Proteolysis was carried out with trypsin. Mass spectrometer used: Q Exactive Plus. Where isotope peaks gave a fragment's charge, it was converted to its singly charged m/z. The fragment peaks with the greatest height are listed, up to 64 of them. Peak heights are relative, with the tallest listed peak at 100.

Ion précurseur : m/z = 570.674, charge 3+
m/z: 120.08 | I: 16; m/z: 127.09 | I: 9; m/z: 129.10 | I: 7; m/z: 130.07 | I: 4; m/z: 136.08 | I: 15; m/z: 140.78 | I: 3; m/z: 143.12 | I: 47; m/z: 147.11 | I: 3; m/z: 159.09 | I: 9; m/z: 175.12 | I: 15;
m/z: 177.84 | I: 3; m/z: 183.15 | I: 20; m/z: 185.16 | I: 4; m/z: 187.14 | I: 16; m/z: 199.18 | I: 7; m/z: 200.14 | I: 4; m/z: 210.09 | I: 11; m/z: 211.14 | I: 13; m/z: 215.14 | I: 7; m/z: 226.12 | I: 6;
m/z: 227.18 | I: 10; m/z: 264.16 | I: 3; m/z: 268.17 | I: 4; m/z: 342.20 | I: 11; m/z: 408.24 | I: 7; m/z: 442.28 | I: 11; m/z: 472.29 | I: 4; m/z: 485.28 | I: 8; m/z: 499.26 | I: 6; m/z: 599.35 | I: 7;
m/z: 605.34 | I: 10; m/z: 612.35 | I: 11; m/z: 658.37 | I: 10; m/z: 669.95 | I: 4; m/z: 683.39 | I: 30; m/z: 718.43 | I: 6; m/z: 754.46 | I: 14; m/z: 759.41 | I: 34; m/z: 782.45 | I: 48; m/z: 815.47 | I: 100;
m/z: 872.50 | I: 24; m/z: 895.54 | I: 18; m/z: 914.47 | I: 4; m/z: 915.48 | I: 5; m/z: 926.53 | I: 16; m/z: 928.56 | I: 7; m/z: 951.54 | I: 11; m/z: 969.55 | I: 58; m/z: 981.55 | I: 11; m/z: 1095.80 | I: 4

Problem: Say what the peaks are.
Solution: 175.12 (y1 +R), 442.28 (y4 +PGL), 605.34 (y5 +Y), 718.43 (y6 +L), 815.47 (y7 +P), 408.24 (y7(2+)), 928.56 (y8 +L), 499.26 (b4), 612.35 (b5 +L), 683.39 (b6 +A), 342.20 (b6(2+)), 782.45 (b7 +V), 895.54 (b8 +L), 754.46 (a7), 183.15 (internal LP-CO), 211.14 (internal LP), 268.17 (internal PGL), 136.08 (Imm-Y)

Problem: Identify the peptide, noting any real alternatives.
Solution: REVNLAVLPLYPGLR
Match confidence: 0.99

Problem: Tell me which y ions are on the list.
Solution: y1, y4, y5, y6, y7 and y8.

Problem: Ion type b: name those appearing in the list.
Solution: b4, b5, b6, b7 and b8.

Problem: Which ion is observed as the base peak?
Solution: m/z 815.47 is identified as y7, representing the last 7 residues (PLYPGLR), charge 1+.

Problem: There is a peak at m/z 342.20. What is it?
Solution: The peak at m/z 342.20 comes from b6(2+), that is, the first 6 residues (REVNLA), charge 2+.